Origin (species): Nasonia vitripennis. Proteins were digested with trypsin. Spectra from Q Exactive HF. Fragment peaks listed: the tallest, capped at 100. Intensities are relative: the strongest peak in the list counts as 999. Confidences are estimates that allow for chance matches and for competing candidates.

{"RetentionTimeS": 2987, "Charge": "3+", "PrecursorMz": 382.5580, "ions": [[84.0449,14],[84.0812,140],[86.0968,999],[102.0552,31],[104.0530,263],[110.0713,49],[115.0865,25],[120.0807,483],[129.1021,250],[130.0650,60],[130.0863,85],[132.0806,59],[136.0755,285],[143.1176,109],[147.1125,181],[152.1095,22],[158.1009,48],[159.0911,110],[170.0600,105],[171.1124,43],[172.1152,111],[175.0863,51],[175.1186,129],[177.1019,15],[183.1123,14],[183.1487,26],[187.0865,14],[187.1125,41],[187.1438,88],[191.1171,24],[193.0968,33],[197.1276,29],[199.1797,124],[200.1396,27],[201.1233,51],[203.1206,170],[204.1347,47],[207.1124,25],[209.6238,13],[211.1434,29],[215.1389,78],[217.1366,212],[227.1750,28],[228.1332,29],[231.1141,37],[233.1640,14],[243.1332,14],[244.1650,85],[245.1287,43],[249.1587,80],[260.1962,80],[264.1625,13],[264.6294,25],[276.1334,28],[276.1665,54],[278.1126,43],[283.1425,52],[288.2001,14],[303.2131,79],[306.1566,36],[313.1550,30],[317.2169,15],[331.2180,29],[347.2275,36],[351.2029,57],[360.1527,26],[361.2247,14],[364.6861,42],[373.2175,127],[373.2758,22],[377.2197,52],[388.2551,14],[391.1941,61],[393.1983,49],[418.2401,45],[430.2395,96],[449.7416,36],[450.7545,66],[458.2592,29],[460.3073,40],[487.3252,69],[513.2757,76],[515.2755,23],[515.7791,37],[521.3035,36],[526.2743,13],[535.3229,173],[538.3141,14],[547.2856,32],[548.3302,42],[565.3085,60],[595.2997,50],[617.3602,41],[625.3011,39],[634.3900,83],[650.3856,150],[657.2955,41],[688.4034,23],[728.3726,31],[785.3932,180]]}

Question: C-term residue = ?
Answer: It is lysine (K).

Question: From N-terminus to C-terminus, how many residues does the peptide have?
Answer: 10 amino acid residues.

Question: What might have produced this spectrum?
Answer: TDKIPMISIK (prob. 0.85)

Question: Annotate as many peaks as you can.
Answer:
| m/z | ion |
|---|---|
| 86.0968 | immonium L/I |
| 104.0530 | immonium M |
| 129.1021 | y1-H2O |
| 147.1125 | y1 |
| 84.0812 | immonium K-NH3 |
| 130.0863 | y1-NH3 |
| 260.1962 | y2 |
| 460.3073 | y4 |
| 347.2275 | y3 |
| 458.2592 | b4 |
| 688.4034 | y6 |
Likely interfering peptide: MIIGYFDRK (3+), giving b2 245.1287, y2 303.2131, y3 418.2401, y4 565.3085, y5 728.3726, y6 785.3932